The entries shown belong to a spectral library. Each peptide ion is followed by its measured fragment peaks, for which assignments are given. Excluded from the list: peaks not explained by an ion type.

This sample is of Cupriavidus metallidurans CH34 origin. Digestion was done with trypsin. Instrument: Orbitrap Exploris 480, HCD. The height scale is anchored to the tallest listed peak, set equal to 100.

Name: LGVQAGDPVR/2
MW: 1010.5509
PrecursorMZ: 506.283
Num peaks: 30
112.087 2 Imm-R-17
129.102 20 int GV-28
143.118 4 a2
157.096 5 int GV
169.134 3 int PV-28
171.113 17 b2
175.119 19 y1
197.129 3 int PV
200.102 2 int QA
200.139 2 int VQ-28
228.134 9 int VQ
270.181 8 b3
285.155 7 int GVQ
299.170 2 int VQA
353.226 3 y3-18
354.214 7 y3-17
356.192 3 int GVQA
362.690 17 y7-18^2
371.240 100 y3
371.695 3 y7^2
398.238 3 b4
486.267 3 y4
543.288 24 y5
614.325 53 y6
724.374 6 y7-18
725.358 17 y7-17
742.383 40 y7
841.451 6 y8
881.445 3 y9-17
898.473 22 y9
How sure: 99%

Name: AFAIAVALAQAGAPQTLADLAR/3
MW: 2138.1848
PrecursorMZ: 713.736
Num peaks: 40
157.134 13 int AI-28
171.113 7 int AV
175.119 15 y1
185.128 16 int AI
191.118 38 a2
198.123 7 int PQ-28
200.103 14 int AQ
219.113 47 b2
226.118 27 int PQ
242.149 15 int AVA
256.166 12 int AIA
271.141 5 int AQA
284.198 4 int IAV
290.150 48 b3
313.187 12 int LAQ
355.235 9 int AIAV
359.240 25 y3
375.239 9 a4
384.224 8 int ALAQ
403.235 12 b4
446.276 6 a5
474.268 22 b5
483.769 7 y9-18^2
484.269 11 y9-17^2
492.778 26 y9^2
545.304 24 y5
573.340 11 b6
583.318 5 y12-18^2
644.377 15 b7
658.389 19 y6
757.459 6 b8
759.436 41 y7
870.471 7 y8-17
887.496 15 y8
984.546 100 y9
1055.586 7 y10
1112.606 32 y11
1183.642 23 y12
1311.702 8 y13
1382.728 6 y14
How sure: 99%

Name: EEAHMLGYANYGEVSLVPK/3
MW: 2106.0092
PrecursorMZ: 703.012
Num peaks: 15
226.156 12 y2-18
244.165 100 y2
467.189 17 b4
543.355 18 y5
598.228 20 b5
642.427 12 y6
693.313 10 b6-18
711.319 10 b6
750.329 13 b7-18
768.341 22 b7
828.484 39 y8
913.387 12 b8-18
931.403 29 b8
1002.437 15 b9
1116.478 15 b10
How sure: 99%

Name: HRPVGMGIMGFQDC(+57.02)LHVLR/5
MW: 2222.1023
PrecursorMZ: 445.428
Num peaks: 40
175.119 26 y1
177.102 39 int GF-28
189.069 4 int GM
205.097 7 int GF
244.093 6 int QD
251.149 5 int LH
262.668 10 y4^2
274.158 7 b5^2
276.066 5 int DC(+57.02)
276.133 4 int FQ
277.141 7 b2-17
288.203 22 y2
294.167 9 b2
319.211 6 y5^2
333.158 5 int GFQ
339.680 9 b6^2
350.218 4 int LHV
368.189 90 b7^2
387.269 37 y3
399.226 9 y6^2
424.732 49 b8^2
456.742 9 y7^2
490.255 6 b9^2
511.764 27 y8-18^2
512.256 43 y8-17^2
518.766 17 b10^2
520.769 10 y8^2
524.330 46 y4
547.309 11 b5
622.812 9 y10^2
637.411 17 y5
678.357 5 b6
707.376 12 a7
735.372 100 b7
797.441 17 y6
820.460 8 a8
848.451 16 b8
912.469 29 y7
1023.503 11 y8-17
1040.529 9 y8
How sure: 99%

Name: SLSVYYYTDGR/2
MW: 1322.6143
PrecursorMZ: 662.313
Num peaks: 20
158.092 4 y1-17
159.113 21 int SV-28
173.128 100 a2
175.119 8 y1
187.108 7 int SV
201.123 45 b2
232.140 52 y2
270.144 49 b3-18
288.155 19 b3
299.137 8 int YY-28
327.134 7 int YY
350.170 6 int SVY
369.213 11 b4-18
431.192 5 y4-17
448.214 10 y4
611.276 32 y5
774.341 46 y6
937.404 82 y7
1036.470 16 y8
1123.503 46 y9
How sure: 99%